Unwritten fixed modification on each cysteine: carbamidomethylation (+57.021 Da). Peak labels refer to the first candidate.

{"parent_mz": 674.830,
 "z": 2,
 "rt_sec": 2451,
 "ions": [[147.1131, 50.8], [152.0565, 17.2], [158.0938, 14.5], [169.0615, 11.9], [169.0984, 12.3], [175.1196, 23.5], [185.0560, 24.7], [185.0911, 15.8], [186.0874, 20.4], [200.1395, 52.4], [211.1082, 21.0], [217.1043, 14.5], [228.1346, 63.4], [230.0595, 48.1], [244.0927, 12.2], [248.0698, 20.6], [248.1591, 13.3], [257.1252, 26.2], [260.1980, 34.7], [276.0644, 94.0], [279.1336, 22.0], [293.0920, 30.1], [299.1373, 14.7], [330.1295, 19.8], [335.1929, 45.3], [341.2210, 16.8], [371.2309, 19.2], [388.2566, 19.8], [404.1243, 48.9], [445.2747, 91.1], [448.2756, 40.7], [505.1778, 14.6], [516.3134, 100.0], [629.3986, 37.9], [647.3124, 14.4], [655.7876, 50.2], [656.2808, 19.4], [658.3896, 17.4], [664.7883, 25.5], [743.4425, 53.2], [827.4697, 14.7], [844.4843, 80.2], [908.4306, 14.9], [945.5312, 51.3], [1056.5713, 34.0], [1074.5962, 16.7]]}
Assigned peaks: 147.1131 y1; 158.0938 internal GQ-CO; 186.0874 internal GQ; 200.1395 internal NI-CO; 228.1346 internal NI; 244.0927 internal DQ; 248.0698 a2; 257.1252 internal AGQ; 260.1980 y2; 276.0644 b2; 371.2309 y3-NH3; 388.2566 y3; 404.1243 b3; 445.2747 y4; 505.1778 b4; 516.3134 y5; 629.3986 y6; 743.4425 y7; 827.4697 y8-NH3; 844.4843 y8; 945.5312 y9; 1056.5713 y10-NH3
Call: CDQTTNIAGQLK
ID confidence: almost certain, 99%
Modifications: only the fixed ones
Formula: C54H93N17O21S
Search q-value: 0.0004
Order not shown by the fragments: C1-D2

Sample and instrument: Source species: Cupriavidus metallidurans CH34. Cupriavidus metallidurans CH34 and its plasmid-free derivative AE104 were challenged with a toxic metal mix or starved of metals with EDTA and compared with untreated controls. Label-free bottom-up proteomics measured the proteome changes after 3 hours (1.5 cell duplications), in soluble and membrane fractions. Recorded for this sample: medium: Tris-buffered mineral salt medium with sodium gluconate. The protein sample was treated with trypsin for digestion. Precursors were fragmented using HCD; instrument: Orbitrap Exploris 480.